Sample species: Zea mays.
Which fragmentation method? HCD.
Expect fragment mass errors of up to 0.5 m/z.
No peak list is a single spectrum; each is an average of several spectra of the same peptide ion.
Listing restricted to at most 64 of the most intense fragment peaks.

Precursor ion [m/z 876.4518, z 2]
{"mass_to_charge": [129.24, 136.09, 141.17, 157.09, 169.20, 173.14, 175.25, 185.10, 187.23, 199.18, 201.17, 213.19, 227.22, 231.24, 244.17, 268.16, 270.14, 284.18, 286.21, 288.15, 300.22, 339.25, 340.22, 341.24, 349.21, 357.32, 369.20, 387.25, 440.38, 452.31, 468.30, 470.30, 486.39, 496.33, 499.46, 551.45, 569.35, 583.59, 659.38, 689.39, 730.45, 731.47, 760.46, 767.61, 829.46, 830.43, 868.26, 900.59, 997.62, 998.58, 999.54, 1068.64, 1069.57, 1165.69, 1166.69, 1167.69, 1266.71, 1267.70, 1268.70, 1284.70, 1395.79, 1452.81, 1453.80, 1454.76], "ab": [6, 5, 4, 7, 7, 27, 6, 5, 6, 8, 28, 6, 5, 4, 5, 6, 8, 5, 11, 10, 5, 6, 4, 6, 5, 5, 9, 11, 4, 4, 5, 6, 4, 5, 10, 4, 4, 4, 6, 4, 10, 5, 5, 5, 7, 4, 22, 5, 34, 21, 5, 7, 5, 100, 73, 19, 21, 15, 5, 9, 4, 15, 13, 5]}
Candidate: TVVGETPAPAVAYFSSR (0.99)
Modified residues: none
Monoisotopic mass: 1750.8890 Da
Order not fixed by the main ion series: T1-V2
Labelled peaks: 1165.69 y11 | 1166.69 y11 isotope | 997.62 y9 | 201.17 b2 | 173.14 a2 | 998.58 y9 isotope | 1266.71 y12 | 1452.81 y14 | 1267.70 y12 isotope | 1453.80 y14 isotope | 730.45 y6 | 499.46 y9++ | 157.09 y1-H2O | 829.46 y7 | 1068.64 y10 | 175.25 y1 | 339.25 b4-H2O | 659.38 y5 | 731.47 y6 isotope | 349.21 y3 | 496.33 y4 | 1069.57 y10 isotope | 468.30 b5-H2O | 357.32 b4 | 900.59 y8 | 136.09 imm. Y | 300.22 b3 | 244.17 y2-H2O | 1395.79 y13 | 569.35 b6-H2O | 583.59 y11++ | 486.39 b5 | 830.43 y7 isotope